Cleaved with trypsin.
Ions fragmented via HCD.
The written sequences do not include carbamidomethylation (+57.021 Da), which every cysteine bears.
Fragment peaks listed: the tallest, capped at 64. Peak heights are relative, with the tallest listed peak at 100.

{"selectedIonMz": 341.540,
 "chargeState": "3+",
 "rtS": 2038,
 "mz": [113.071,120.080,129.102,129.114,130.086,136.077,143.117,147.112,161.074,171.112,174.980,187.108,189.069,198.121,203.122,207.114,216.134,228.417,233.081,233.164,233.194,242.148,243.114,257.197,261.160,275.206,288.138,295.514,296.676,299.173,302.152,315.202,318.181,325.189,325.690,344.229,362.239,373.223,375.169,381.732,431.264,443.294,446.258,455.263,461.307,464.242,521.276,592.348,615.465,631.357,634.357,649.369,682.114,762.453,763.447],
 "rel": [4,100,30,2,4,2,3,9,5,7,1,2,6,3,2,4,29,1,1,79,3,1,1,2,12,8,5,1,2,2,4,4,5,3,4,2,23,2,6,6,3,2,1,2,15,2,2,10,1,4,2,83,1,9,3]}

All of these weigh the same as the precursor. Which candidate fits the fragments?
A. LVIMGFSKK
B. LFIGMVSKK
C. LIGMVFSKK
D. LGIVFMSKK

B, which is LFIGMVSKK.

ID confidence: near certain
Marked peaks:
  120.080 immonium F
  129.102 y1-H2O
  130.086 y1-NH3
  143.117 internal IG-CO
  147.112 y1
  161.074 internal GM-CO
  171.112 internal IG
  187.108 internal VS
  189.069 internal GM
  198.121 internal SK-H2O
  216.134 internal SK
  233.164 a2
  257.197 y2-H2O
  261.160 b2
  275.206 y2
  288.138 internal GMV
  296.676 y5²⁺
  302.152 internal IGM
  315.202 internal VSK
  318.181 internal FIG
  325.189 y6²⁺
  344.229 y3-H2O
  362.239 y3
  375.169 internal GMVS
  381.732 y7²⁺
  431.264 b4
  443.294 y4-H2O
  446.258 y8-H2O²⁺
  455.263 y8²⁺
  461.307 y4
  592.348 y5
  631.357 y6-H2O
  649.369 y6
  762.453 y7